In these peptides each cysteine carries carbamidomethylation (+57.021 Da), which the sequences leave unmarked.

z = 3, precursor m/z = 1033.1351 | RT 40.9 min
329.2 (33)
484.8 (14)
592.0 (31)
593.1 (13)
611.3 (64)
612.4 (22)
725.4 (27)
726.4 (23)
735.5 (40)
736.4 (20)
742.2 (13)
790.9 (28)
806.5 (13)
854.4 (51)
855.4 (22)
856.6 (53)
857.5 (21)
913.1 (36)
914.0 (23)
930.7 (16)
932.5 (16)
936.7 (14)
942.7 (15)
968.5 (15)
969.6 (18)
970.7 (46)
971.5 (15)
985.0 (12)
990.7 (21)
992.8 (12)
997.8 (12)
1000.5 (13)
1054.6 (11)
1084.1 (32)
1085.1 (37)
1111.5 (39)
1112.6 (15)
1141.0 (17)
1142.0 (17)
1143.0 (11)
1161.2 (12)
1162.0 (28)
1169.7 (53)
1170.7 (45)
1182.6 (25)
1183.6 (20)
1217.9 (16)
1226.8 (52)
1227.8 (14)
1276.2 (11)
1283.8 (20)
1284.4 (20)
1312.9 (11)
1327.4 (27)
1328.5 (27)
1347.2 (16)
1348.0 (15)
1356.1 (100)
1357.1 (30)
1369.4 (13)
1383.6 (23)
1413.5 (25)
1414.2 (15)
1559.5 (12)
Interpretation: AGGSNGSNN[Deamidated]GNNNNLNQSAEAGSIENPGKPGR, 0.55; alternatively AGGSN[Deamidated]GSNNGNNNNLNQSAEAGSIENPGKPGR, 0.20; alternatively AGGSNGSN[Deamidated]NGNNNNLNQSAEAGSIENPGKPGR, 0.15
Protein match: Interference hedgehog (ihog, Q9VM64) | Measured neutral mass: 3096.383 Da
Annotation under the best match: y27²⁺ 1356.1 | y6 611.3 | y23²⁺ 1169.7 | y17²⁺ 856.6 | y24²⁺ 1226.8 | y8 854.4 | y15²⁺ 735.5 | y11 1111.5 | y18²⁺ 913.1 | y3 329.2 | y21²⁺ 1084.1 | y12²⁺ 592.0 | y7 725.4 | y28²⁺ 1413.5 | y12 1182.6 | y6+i 612.4 | y8+i 855.4 | y30³⁺ 990.7 | y12+i 1183.6 | y22²⁺ 1141.0 | y27-H2O²⁺ 1347.2 | y11+i 1112.6 | y28³⁺ 942.7 | y10 1054.6

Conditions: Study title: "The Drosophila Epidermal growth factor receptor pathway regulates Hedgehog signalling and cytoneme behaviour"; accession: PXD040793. Sample from Drosophila melanogaster. Recorded for this sample: material: whole larvae; genotype: act-Gal4, Gal80ts > UAS-Ihog-RFP; treatment: RFP-Trap pull-down of Ihog-RFP; time: 18 h transgene expression; extract: RFP-Trap immunoprecipitate. Digestion protease: trypsin. Setup: LTQ Orbitrap Velos, CID. Expect fragment mass errors of up to 0.5 m/z.